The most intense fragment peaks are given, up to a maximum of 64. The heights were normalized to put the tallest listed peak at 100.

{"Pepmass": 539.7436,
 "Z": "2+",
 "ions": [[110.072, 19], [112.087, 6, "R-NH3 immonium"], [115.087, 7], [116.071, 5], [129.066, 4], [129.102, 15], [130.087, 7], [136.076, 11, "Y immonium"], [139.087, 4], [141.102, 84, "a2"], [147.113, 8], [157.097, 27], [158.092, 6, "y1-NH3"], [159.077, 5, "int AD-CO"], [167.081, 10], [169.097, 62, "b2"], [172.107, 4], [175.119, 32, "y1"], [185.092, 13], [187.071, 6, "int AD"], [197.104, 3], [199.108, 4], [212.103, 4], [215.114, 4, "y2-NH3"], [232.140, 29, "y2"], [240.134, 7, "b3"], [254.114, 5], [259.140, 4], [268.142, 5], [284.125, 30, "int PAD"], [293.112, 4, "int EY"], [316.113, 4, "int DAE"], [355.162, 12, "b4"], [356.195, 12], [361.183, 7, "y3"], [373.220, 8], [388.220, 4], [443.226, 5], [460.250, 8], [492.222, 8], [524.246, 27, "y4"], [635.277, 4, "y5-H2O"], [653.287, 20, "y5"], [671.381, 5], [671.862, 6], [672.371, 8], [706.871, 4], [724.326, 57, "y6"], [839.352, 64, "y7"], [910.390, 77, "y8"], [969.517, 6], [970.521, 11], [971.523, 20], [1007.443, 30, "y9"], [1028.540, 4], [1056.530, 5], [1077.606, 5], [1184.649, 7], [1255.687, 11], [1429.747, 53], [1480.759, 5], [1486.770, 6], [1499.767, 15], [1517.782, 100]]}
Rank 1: APADAEYEGR 99%
Modifications: none
Formula: C45H67N13O18
Theoretical neutral mass: 1077.4727 Da
Precursor mass error: -0.1 ppm
Explained intensity: 56%
Cleavages seen: 9 of 9
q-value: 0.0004
Source protein: RNA-binding protein spenito (LOC118265962, A0A2H1VB60)
Taxon: Spodoptera frugiperda
Observed mass: 1077.473 Da

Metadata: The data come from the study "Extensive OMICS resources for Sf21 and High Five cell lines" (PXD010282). The study's record names Spodoptera frugiperda and Trichoplusia ni. Sample details: strain: Sf21; material: cells; extract: tryptic peptides, high pH reversed-phase prefractionated; method: MaxQuant Andromeda peak list, HCD FTMS. Proteolytic enzyme: trypsin. The software merged each recognised isotope cluster into one peak at charge 1.